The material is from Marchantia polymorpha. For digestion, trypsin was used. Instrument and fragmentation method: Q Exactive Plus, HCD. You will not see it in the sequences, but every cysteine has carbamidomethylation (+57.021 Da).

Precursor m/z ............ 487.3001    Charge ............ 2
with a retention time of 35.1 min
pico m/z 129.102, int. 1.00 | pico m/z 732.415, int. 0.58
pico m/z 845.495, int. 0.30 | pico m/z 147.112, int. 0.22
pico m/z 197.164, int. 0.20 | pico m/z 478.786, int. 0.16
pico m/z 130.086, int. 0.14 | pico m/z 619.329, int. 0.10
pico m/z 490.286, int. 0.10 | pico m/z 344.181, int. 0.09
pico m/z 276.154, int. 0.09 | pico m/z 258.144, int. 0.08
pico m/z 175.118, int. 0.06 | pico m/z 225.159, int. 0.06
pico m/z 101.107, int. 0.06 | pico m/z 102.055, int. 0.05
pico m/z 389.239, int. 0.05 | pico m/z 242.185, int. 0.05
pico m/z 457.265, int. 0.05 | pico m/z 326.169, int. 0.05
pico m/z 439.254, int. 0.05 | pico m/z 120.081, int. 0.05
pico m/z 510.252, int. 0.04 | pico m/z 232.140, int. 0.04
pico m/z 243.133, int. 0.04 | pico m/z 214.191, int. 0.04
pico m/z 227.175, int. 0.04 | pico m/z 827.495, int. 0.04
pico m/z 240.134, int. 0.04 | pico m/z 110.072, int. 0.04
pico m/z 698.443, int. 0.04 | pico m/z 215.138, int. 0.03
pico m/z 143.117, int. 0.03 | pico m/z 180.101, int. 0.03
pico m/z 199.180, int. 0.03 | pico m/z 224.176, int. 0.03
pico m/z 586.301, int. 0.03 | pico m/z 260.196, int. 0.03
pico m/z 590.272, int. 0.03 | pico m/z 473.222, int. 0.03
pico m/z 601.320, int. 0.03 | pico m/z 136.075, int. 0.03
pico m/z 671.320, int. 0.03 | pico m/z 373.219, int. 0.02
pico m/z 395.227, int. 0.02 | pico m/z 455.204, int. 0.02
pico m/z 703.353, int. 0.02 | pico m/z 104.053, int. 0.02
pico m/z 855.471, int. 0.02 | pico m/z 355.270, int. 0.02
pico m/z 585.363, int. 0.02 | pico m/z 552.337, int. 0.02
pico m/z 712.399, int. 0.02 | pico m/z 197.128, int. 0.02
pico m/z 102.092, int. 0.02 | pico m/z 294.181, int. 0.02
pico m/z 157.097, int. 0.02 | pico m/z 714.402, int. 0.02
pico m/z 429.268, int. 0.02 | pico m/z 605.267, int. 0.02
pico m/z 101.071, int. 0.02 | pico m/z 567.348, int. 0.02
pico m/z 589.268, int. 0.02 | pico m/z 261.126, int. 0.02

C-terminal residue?
Lysine [K].

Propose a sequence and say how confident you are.
KILETLEK
Confidence: 99%
Lower-ranked matches: none in contention

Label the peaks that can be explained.
147.112 is y1, 276.154 is y2, 389.239 is y3, 490.286 is y4, 619.329 is y5, 732.415 is y6, 845.495 is y7, 242.185 is b2, 355.270 is b3, 585.363 is b5, 698.443 is b6, 129.102 is y1-H2O, 130.086 is y1-NH3, 258.144 is y2-H2O, 601.320 is y5-H2O, 714.402 is y6-H2O, 224.176 is b2-H2O, 225.159 is b2-NH3, 567.348 is b5-H2O, 101.107 is a1, 214.191 is a2, 478.786 is prec-NH3(2+), 197.128 is TL-H2O internal, 199.180 is IL-CO internal, 215.138 is TL internal, 227.175 is IL internal, 243.133 is LE internal, 326.169 is LET-H2O internal, 344.181 is LET internal, 457.265 is ILET internal, 473.222 is ETLE internal, 102.055 is imm(E)

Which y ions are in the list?
y1, y2, y3, y4, y5, y6 and y7.